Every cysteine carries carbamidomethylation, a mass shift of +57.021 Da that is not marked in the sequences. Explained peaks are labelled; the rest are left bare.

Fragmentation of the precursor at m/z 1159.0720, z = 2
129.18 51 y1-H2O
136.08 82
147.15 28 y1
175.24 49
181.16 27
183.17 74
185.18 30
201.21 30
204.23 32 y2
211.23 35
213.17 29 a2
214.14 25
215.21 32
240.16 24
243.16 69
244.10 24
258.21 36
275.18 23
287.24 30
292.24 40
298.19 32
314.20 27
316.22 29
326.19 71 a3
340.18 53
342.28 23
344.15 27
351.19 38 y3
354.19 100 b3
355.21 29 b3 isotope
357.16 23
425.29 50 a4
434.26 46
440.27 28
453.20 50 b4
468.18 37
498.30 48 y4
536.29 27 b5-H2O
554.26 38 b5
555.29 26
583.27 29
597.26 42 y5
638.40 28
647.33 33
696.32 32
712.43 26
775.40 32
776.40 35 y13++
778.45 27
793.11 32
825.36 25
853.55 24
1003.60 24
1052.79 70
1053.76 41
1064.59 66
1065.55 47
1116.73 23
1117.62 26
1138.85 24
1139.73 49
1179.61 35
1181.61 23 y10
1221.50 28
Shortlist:
  (pyro)-QEIVTDPLEQEVNKNVFM(ox)GK - 0.99
Chemical formula: C101H161N25O35S; Calculated mass: 2316.1308 Da; Share of listed intensity explained: 29%; Cleavages seen: 10 of 19; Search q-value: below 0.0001; Source protein: NADH-quinone oxidoreductase subunit B (nuoB, P0AFC9); Location: 22-41

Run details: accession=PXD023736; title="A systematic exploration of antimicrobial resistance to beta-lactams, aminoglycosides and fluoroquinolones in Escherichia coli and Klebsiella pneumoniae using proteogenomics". The sample comes from Escherichia coli. Proteolysis: trypsin. Note that the data were acquired on Orbitrap Fusion Lumos with HCD fragmentation. The fragment scans are low resolution (about ±0.5 m/z).